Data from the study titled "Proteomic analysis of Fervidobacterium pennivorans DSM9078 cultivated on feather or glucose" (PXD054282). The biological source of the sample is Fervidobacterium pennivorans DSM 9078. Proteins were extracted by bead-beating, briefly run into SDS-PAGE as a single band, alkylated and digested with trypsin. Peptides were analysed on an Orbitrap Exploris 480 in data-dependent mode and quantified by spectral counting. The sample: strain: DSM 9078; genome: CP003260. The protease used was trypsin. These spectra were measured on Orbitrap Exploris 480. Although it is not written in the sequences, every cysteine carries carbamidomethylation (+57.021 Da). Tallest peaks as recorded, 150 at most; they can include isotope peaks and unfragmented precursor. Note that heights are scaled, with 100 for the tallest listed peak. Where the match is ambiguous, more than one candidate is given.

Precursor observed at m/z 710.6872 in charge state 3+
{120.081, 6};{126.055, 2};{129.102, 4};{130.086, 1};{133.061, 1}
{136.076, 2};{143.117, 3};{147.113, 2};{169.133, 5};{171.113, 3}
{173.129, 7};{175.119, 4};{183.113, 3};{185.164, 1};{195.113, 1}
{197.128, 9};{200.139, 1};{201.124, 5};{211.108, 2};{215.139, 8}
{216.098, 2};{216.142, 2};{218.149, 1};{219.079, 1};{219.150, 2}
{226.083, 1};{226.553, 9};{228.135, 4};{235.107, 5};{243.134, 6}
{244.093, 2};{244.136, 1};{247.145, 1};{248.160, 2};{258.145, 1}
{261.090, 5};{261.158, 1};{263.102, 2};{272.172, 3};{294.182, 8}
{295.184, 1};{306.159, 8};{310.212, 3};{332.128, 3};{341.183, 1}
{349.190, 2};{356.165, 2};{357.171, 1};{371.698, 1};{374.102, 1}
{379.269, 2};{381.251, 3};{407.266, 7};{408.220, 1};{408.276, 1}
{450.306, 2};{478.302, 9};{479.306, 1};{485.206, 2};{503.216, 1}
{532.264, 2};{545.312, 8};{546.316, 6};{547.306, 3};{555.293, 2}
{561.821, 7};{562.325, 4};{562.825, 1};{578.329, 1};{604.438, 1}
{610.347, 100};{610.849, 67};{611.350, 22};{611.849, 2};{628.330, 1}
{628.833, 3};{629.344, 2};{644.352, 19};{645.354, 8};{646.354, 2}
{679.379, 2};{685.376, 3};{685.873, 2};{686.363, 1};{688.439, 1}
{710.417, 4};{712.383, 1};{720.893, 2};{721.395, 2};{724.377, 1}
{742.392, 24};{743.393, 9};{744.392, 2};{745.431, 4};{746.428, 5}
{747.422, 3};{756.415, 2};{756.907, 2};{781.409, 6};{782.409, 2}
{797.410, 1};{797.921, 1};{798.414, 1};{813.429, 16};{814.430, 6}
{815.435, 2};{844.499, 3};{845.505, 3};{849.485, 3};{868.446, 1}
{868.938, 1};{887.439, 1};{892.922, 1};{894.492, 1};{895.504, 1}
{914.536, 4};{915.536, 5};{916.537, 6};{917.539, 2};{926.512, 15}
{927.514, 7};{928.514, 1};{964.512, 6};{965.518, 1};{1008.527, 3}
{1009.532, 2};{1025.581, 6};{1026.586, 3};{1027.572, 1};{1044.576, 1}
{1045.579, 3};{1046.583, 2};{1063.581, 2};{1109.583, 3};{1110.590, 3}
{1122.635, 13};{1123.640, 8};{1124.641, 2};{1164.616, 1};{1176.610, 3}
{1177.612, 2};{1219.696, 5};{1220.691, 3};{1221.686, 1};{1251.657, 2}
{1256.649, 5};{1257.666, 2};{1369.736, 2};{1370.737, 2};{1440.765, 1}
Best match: INEDM(ox)AALFTNLHPFQPR
Probability correct: 99%
Theoretical neutral mass: 2129.0364 Da
Intensity explained: 14%
Bonds covered: 14 of 17
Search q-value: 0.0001
Protein's organism: Fervidobacterium pennivorans
Order taken from the database: I1-N2, D4-M5, F15-Q16
Assignments: immonium F = 120.081; y1 = 175.119; a2 = 200.139; b2-NH3 = 211.108; b2 = 228.135; y2 = 272.172; y4 = 547.306; y9++ = 555.293; y10++ = 628.833; y5 = 644.352; y5 iso1 = 645.354; y5 iso2 = 646.354; y11++ = 685.376; y11++ iso1 = 685.873; y12-NH3++ = 712.383; y12++ = 720.893; y12++ iso1 = 721.395; y13++ = 756.415; y6 = 781.409; y6 iso1 = 782.409; y15++ = 887.439; y7 = 894.492; y8 = 1008.527; y8 iso1 = 1009.532; y9 = 1109.583; y9 iso1 = 1110.590; y10 = 1256.649; y11 = 1369.736; y11 iso1 = 1370.737; y12 = 1440.765
Probable co-eluting peptide: VASTVDGLTGLFNK [z=2] - y1 = 147.113; b2 = 171.113; b3 = 258.145; y2 = 261.158; y5 = 578.329; y6 = 679.379; b8 = 743.393; y8 = 849.485; y9 = 964.512; y10 = 1063.581; y12 = 1251.657